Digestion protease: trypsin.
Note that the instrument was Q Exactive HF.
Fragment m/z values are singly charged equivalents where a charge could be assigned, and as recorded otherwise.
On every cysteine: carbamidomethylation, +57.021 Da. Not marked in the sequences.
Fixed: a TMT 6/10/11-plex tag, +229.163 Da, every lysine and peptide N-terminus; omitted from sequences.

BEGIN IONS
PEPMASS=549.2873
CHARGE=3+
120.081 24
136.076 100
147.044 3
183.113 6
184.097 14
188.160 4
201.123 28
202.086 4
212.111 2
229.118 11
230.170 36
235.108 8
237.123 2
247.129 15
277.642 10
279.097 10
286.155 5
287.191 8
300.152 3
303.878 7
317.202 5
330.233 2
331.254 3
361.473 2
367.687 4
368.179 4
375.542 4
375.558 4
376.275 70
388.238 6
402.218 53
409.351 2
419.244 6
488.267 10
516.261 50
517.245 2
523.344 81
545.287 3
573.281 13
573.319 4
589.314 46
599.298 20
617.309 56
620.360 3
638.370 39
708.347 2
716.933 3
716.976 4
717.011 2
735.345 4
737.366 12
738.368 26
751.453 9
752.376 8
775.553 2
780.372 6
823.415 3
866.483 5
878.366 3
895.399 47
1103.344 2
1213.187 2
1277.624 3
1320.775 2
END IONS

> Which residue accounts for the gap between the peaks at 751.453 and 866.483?
A residue mass of 115.027, that of aspartate (D), matches the observed gap of 115.030.

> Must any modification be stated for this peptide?
Modifications to report: none.

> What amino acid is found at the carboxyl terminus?
Lysine, symbol K.

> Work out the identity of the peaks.
376.275	y1 +K
523.344	y2 +F
638.370	y3 +D
751.453	y4 +L
866.483	y5 +D
287.191	b1 +G
402.218	b2 +D
516.261	b3 +N
617.309	b4 +T
780.372	b5 +Y
895.399	b6 +D
620.360	y3-H2O
599.298	b4-H2O
878.366	b6-NH3
488.267	a3
589.314	a4
752.376	a5
201.123	internal DL-CO
229.118	internal DL
279.097	internal YD
120.081	imm(F)
136.076	imm(Y)
230.170	tag ion

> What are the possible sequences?
GDNTYDLDFK 99%

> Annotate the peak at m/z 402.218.
m/z 402.218, ion b2, the first 2 residues (GD), charge 1+.